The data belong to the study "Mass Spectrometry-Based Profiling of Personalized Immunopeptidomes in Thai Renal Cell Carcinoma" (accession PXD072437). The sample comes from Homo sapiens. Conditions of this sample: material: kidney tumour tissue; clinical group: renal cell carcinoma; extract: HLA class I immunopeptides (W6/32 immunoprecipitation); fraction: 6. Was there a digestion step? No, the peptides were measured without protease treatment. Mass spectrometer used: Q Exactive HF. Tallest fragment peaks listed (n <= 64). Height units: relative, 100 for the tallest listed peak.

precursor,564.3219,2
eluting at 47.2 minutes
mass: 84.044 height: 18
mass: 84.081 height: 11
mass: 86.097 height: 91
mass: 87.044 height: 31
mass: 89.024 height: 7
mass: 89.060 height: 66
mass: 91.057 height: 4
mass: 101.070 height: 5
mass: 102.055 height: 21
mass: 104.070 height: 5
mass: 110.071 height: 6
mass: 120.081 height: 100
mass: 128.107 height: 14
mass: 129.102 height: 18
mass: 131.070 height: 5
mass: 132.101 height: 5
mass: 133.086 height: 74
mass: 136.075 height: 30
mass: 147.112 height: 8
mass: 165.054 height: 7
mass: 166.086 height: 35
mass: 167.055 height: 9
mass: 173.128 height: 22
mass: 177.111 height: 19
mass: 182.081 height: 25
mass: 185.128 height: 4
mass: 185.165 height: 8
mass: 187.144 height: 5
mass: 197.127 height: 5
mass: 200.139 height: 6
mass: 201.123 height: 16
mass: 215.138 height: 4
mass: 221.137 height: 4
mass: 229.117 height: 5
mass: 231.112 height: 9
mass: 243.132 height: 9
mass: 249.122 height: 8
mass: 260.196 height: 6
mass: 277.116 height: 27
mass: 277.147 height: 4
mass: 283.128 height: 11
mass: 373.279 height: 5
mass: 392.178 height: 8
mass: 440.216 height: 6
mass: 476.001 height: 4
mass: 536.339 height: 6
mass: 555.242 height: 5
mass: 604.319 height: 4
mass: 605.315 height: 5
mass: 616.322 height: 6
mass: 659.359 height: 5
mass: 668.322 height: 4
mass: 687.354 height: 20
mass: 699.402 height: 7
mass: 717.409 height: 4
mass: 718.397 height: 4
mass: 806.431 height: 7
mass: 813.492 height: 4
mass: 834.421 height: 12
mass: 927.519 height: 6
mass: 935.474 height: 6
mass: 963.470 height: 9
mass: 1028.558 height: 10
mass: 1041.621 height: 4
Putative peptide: VTDLYYILK (very strong)
Mods: none
Error: +1.6 ppm
Share of listed intensity explained: 28%
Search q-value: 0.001
Protein: LIM domain-binding protein 2 (LDB2, O43679)
Organism: Homo sapiens
Measured neutral mass: 1126.629 Da
Residues whose order the peaks leave open: D3-L4
Annotation: 147.112 y1, 260.196 y2, 373.279 y3, 536.339 y4, 699.402 y5, 927.519 y7, 1028.558 y8, 201.123 b2, 129.102 y1-H2O, 173.128 a2, 392.178 internal-DLY, 440.216 internal-LYY, 555.242 internal-DLYY, 84.081 imm(K-NH3), 86.097 imm(L/I), 136.075 imm(Y)